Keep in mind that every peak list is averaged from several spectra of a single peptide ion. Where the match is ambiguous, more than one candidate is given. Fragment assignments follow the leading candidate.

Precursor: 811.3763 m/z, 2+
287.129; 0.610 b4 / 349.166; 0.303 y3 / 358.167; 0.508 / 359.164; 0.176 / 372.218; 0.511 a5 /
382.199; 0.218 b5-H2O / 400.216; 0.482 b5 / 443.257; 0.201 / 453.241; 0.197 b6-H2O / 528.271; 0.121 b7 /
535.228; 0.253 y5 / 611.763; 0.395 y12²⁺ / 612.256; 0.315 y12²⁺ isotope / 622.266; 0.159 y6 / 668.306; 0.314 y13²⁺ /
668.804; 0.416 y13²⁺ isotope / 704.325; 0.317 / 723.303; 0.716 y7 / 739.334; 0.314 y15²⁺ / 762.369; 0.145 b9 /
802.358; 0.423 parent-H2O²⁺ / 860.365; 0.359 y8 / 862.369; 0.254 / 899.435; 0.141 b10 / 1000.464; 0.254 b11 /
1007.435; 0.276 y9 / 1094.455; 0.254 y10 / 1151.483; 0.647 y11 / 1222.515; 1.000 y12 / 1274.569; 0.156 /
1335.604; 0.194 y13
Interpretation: GSAAIAGSFHTSGESDK
Reliability: 0.99
Competing matches: none in contention
Modifications: none
Formula: C67H104N20O27
Theoretical neutral mass: 1620.7380 Da
Explained intensity: 85%
Cleavages seen: 11 of 16
Residues whose order the peaks leave open: G1-S2, G13-E14, S15-K17

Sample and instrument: Organism(s): Zea mays. MS/MS fragmentation: CID.